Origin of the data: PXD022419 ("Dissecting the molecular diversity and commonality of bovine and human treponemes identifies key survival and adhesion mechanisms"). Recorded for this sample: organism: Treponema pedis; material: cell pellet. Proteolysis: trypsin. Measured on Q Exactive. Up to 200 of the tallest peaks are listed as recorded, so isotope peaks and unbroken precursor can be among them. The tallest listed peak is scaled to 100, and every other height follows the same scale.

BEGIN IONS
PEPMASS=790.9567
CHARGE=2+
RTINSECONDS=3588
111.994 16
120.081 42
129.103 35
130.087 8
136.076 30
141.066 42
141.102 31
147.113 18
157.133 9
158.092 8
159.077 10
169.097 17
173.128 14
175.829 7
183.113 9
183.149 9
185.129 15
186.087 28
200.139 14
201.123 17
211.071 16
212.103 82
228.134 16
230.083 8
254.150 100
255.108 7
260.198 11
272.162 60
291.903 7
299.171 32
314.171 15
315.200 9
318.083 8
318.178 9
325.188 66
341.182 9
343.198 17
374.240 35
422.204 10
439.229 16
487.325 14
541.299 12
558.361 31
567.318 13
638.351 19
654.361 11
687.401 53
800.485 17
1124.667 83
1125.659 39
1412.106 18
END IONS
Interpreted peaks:
147.113: y1 +K
260.198: y2 +L
374.240: y3 +N
487.325: y4 +L
558.361: y5 +A
687.401: y6 +E
800.485: y7 +I
1124.667: y10 +PNI
159.077: b2 +AS
272.162: b3 +L
343.198: b4 +A
129.103: y1-H2O
130.087: y1-NH3
141.066: b2-H2O
254.150: b3-H2O
325.188: b4-H2O
439.229: b5-H2O
315.200: a4
157.133: LA-CO internal
158.092: AN-CO internal
173.128: SL-CO internal
183.113: SL-H2O internal
185.129: LA internal
186.087: AN internal
200.139: NI-CO internal
201.123: SL internal
212.103: NP internal
228.134: NI internal
299.171: LAN internal
314.171: IEA internal
567.318: PNIIE internal
638.351: PNIIEA internal
Candidate sequences: {"ASLANPNIIEALNLK": "99%"}
Formula: C70H121N19O22 | Share of listed intensity explained: 75% | From protein: DNA ligase (ligA, S5ZVM5) | Measured neutral mass: 1579.899 Da | Order taken from the database: A1-S2, P6-I8